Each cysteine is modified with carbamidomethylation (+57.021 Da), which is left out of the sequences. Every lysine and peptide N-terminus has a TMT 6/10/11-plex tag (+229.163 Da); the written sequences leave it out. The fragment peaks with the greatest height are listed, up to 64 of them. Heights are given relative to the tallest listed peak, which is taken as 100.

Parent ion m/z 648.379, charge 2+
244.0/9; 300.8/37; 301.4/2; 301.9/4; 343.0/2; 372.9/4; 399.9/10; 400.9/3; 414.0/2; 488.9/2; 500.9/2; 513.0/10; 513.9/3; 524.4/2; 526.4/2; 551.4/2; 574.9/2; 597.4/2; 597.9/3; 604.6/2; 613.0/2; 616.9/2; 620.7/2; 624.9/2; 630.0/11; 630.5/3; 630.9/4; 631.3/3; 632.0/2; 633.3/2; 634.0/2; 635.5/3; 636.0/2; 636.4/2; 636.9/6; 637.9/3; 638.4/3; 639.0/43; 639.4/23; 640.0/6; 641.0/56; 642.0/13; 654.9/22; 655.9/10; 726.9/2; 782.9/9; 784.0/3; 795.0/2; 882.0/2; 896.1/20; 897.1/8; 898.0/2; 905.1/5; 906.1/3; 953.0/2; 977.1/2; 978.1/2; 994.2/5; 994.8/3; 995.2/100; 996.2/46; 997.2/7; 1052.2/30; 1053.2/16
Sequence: IAVQPGTVGPQ
Confidence: very strong
Calculated monoisotopic mass: 1294.7448 Da; Matched intensity: 78%; Bond coverage: 7 of 10; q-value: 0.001; Measured neutral mass: 1294.743 Da
Marked peaks: 995.2 (b8), 641.0 (b4), 996.2 (b8 isotope), 639.0 (prec-H2O++), 300.8 (y3), 1052.2 (b9), 654.9 (y7), 896.1 (b7), 1053.2 (b9 isotope), 642.0 (b4 isotope), 399.9 (y4), 513.0 (b3), 655.9 (y7 isotope), 782.9 (y8), 244.0 (y2), 897.1 (b7 isotope), 636.9 (y7-H2O), 513.9 (b3 isotope), 784.0 (y8 isotope), 400.9 (y4 isotope), 795.0 (b6), 343.0 (b1), 977.1 (b8-H2O), 953.0 (y10), 500.9 (y5)

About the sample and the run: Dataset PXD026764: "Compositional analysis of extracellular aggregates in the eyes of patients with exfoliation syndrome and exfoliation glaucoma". The sample analysed here came from Homo sapiens. Capsules decellularized, lysed in SDS, S-trap trypsin digestion, TMT 11-plex labeling, pH 9 reversed-phase step elution by ACN percentage, then low-pH C18 nanoLC on Orbitrap Fusion with MS3 reporter detection. Recorded for this sample: material: lens capsule; fraction: 23% acetonitrile elution step. Proteins were proteolysed with trypsin. Fragment spectra were generated by CID and measured on Orbitrap Fusion. Fragment tolerance: 0.5 m/z.